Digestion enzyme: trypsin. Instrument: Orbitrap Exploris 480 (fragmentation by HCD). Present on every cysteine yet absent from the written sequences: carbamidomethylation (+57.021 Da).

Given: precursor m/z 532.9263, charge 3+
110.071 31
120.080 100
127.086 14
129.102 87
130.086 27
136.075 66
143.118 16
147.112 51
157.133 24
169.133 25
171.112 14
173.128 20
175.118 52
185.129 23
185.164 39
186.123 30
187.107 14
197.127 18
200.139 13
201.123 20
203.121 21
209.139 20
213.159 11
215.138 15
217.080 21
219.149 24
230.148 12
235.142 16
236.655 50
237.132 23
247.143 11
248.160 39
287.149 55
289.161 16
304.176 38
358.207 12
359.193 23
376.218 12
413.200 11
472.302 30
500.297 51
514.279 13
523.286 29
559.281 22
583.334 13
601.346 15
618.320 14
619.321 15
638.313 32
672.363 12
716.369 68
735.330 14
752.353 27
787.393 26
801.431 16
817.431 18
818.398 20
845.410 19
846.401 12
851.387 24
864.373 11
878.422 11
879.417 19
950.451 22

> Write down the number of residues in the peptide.
Peptide length = 13 residues.

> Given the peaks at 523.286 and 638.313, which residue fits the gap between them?
It works out to 115.027, which fits aspartate (D) (residue mass 115.027).

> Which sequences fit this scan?
FRPVTDENDFQTK, probability 99%

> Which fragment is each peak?
* 120.080 = Imm-F
* 129.102 = y1-H2O
* 716.369 = b6
* 287.149 = b2-NH3
* 147.112 = y1
* 500.297 = b4
* 248.160 = y2
* 304.176 = b2
* 638.313 = y5
* 472.302 = a4
* 523.286 = y4
* 752.353 = y6
* 130.086 = y1-NH3
* 359.193 = y3-NH3
* 845.410 = b7
* 601.346 = b5
* 735.330 = y6-NH3
* 583.334 = b5-H2O
* 230.148 = y2-H2O
* 358.207 = y3-H2O
* 376.218 = y3
* 413.200 = internal-PVTD
* 864.373 = y7-NH3

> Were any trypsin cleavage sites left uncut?
None were missed.

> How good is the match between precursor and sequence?
Against the calculated m/z of 532.9266, the error is -0.6 ppm.

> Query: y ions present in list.
y1, y2, y3, y4, y5 and y6.